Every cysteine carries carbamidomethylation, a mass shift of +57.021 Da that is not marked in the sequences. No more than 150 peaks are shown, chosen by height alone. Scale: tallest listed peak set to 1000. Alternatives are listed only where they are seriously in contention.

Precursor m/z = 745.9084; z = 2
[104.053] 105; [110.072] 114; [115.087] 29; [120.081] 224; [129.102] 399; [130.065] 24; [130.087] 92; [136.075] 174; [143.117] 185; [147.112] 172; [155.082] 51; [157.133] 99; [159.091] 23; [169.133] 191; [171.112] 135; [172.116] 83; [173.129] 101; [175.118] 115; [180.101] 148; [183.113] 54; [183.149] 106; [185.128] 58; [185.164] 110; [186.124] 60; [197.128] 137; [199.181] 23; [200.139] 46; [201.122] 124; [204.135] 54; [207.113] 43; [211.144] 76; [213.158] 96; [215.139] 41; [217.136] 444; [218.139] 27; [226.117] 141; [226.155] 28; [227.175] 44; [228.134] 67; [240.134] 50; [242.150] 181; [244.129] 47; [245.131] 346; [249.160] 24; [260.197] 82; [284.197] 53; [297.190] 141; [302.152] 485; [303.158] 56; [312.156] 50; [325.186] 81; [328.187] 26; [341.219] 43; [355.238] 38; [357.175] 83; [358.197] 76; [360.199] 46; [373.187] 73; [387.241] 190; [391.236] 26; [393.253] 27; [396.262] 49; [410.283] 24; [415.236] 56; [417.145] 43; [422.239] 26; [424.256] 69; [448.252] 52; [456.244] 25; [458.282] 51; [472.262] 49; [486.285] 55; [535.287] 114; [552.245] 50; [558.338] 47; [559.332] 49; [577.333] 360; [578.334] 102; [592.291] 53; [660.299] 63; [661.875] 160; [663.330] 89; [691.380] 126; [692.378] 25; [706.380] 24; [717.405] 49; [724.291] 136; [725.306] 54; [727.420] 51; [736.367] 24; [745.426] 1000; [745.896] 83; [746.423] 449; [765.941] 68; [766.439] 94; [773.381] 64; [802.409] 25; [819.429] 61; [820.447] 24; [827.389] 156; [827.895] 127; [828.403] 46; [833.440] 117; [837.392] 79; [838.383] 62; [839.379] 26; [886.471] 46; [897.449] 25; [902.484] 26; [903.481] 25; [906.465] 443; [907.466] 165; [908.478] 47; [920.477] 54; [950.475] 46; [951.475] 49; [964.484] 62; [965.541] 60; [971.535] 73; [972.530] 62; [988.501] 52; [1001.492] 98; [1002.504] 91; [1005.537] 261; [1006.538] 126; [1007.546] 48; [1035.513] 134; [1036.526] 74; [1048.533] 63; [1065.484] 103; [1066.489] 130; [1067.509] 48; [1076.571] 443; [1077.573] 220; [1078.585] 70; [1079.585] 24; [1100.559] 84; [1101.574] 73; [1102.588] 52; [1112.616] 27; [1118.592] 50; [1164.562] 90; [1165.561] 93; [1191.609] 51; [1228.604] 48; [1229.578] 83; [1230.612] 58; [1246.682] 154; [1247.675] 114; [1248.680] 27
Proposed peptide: MLGIAVSQNPGYLK, 0.99
Molecular formula: C67H111N17O19S; Mass error: +4.0 ppm; Bond coverage: 10 of 13; Order taken from the database: M1-L2, P10-Y12
Peak assignments:
  104.053 imm. M
  129.102 y1-H2O
  130.087 y1-NH3
  136.075 imm. Y
  147.112 y1
  217.136 a2
  218.139 a2 iso1
  242.150 int GIA
  245.131 b2
  260.197 y2
  284.197 int LGI
  302.152 b3
  303.158 b3 iso1
  341.219 int GIAV
  387.241 a4
  415.236 b4
  577.333 y5
  578.334 y5 iso1
  691.380 y6
  692.378 y6 iso1
  802.409 y7-NH3
  819.429 y7
  897.449 b9-NH3
  906.465 y8
  907.466 y8 iso1
  908.478 y8 iso2
  988.501 y9-NH3
  1005.537 y9
  1006.538 y9 iso1
  1007.546 y9 iso2
  1076.571 y10
  1077.573 y10 iso1
  1078.585 y10 iso2
  1079.585 y10 iso3
  1246.682 y12
  1247.675 y12 iso1
  1248.680 y12 iso2

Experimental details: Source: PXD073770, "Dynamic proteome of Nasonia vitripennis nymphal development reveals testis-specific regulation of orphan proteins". The biological material was derived from Nasonia vitripennis. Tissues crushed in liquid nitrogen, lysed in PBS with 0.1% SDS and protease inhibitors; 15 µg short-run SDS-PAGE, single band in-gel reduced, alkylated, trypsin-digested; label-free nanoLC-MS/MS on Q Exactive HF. The protease here was trypsin. MS used: Q Exactive HF.